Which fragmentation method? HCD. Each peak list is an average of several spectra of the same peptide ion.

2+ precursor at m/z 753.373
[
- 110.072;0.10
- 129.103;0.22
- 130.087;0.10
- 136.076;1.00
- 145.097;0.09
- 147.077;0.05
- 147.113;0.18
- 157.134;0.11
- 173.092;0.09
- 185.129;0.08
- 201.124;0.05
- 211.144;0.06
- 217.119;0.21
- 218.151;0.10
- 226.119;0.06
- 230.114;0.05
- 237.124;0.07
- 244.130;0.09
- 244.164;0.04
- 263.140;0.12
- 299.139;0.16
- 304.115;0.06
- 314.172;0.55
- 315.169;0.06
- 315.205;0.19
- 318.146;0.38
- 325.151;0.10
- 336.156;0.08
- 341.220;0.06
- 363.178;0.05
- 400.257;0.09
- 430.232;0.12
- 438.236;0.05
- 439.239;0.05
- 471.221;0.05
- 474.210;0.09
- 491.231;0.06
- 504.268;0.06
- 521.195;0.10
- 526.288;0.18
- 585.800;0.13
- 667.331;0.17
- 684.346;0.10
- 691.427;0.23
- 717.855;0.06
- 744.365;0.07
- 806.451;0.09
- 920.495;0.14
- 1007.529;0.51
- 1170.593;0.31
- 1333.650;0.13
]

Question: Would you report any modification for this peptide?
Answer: No, none.

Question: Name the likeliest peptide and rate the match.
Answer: {"ATYYSNDFRAGLK": "confident, 99%"}

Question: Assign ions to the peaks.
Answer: y1-H2O at 129.103, y1-NH3 at 130.087, imm(Y) at 136.076, a2 at 145.097, y1 at 147.113, b2 at 173.092, b3-H2O at 318.146, b3 at 336.156, y9 2+ at 504.268, y10 2+ at 585.800, y11 2+ at 667.331, y6 at 691.427, y12 2+ at 717.855, parent-H2O 2+ at 744.365, y7 at 806.451, y8 at 920.495, y9 at 1007.529, y10 at 1170.593, y11 at 1333.650

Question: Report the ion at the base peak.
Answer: m/z 136.076, ion imm(Y), the immonium ion of tyrosine.

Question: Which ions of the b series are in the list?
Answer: b2 and b3.